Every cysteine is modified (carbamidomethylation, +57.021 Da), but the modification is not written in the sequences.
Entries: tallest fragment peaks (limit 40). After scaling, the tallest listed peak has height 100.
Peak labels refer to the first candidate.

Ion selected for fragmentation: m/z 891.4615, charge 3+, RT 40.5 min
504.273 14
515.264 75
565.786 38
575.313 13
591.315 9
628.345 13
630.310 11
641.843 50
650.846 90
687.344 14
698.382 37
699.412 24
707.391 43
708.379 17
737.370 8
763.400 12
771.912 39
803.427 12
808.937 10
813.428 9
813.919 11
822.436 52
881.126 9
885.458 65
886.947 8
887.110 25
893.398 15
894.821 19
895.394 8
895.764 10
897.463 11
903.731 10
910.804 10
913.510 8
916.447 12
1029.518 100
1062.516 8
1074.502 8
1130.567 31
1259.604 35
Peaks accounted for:
y4 504.273
y9(2+) 515.264
y10(2+) 565.786
y5 575.313
b12-18(2+) 591.315
y11(2+) 630.310
b13-18(2+) 641.843
b13(2+) 650.846
b14-18(2+) 698.382
b7 699.412
b14(2+) 707.391
y13(2+) 737.370
b15-17(2+) 763.400
b15(2+) 771.912
y7 803.427
b16-18(2+) 813.428
b16-17(2+) 813.919
b16(2+) 822.436
p-18(3+) 885.458
b9 913.510
y9 1029.518
y10 1130.567
y11 1259.604
Possible peptides:
1) KVMVGAIDVATNTIETPEEVADTLR	0.90
Formula: C114H194N30O41S; Share of listed intensity explained: 79%; Bond coverage: 10 of 24; Observed mass: 2671.363 Da; Residues the ladder does not order: K1-I7, D8-V9, A10-N12, P17-E18, E19-V20, D22-R25

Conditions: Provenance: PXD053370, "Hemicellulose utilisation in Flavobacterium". The analysed material came from Flavobacterium sp. F52. Sample details: strain: DSM2064 (UW101); material: whole cells; medium: minimal A medium with glucose. enzyme=trypsin. Instrument of acquisition: Orbitrap Fusion.